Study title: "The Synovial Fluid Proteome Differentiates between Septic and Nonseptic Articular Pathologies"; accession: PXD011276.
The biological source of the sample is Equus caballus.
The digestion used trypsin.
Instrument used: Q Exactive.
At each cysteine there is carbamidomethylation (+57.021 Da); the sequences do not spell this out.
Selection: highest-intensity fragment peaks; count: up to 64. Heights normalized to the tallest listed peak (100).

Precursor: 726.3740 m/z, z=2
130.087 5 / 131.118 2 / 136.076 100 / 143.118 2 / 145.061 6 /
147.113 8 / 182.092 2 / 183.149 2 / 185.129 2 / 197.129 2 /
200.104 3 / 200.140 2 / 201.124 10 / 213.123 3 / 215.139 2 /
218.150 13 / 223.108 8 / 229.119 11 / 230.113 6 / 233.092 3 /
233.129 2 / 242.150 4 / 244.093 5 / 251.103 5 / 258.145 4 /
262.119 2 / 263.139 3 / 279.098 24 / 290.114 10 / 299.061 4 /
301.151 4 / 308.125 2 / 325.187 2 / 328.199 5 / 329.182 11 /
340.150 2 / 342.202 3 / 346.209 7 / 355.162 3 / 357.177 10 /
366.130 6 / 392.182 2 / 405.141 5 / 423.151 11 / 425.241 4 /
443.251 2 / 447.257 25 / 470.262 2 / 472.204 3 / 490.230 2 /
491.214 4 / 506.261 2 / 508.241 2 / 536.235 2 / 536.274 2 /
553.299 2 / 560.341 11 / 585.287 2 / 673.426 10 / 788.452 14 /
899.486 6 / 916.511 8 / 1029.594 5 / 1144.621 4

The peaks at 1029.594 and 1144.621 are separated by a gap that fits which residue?
The two peaks differ by 115.027; this matches aspartate (D), residue mass 115.027.

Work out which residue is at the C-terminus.
K = lysine.

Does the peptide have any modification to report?
No.

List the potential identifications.
GSYDLQDLLTQAK (high)

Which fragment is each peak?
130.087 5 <y1-NH3> / 131.118 2 <unknown> / 136.076 100 <Imm-Y> / 143.118 2 <unknown> / 145.061 6 <b2> /
147.113 8 <y1> / 182.092 2 <unknown> / 183.149 2 <unknown> / 185.129 2 <unknown> / 197.129 2 <internal LT-H2O> /
200.104 3 <internal QA> / 200.140 2 <y2-H2O> / 201.124 10 <y2-NH3> / 213.123 3 <unknown> / 215.139 2 <internal LT> /
218.150 13 <y2> / 223.108 8 <internal SY-CO> / 229.119 11 <internal DL> / 230.113 6 <internal TQ> / 233.092 3 <internal SY-H2O> /
233.129 2 <unknown> / 242.150 4 <internal LQ> / 244.093 5 <internal QD> / 251.103 5 <internal SY> / 258.145 4 <unknown> /
262.119 2 <unknown> / 263.139 3 <unknown> / 279.098 24 <internal YD> / 290.114 10 <b3-H2O> / 299.061 4 <unknown> /
301.151 4 <internal TQA> / 308.125 2 <b3> / 325.187 2 <unknown> / 328.199 5 <y3-H2O> / 329.182 11 <y3-NH3> /
340.150 2 <unknown> / 342.202 3 <internal DLL> / 346.209 7 <y3> / 355.162 3 <unknown> / 357.177 10 <internal DLQ> /
366.130 6 <internal SYD> / 392.182 2 <internal YDL> / 405.141 5 <b4-H2O> / 423.151 11 <b4> / 425.241 4 <unknown> /
443.251 2 <internal DLLT> / 447.257 25 <y4> / 470.262 2 <internal LQDL> / 472.204 3 <internal DLQD> / 490.230 2 <unknown> /
491.214 4 <unknown> / 506.261 2 <unknown> / 508.241 2 <a5> / 536.235 2 <b5> / 536.274 2 <unknown> /
553.299 2 <unknown> / 560.341 11 <y5> / 585.287 2 <unknown> / 673.426 10 <y6> / 788.452 14 <y7> /
899.486 6 <y8-NH3> / 916.511 8 <y8> / 1029.594 5 <y9> / 1144.621 4 <y10>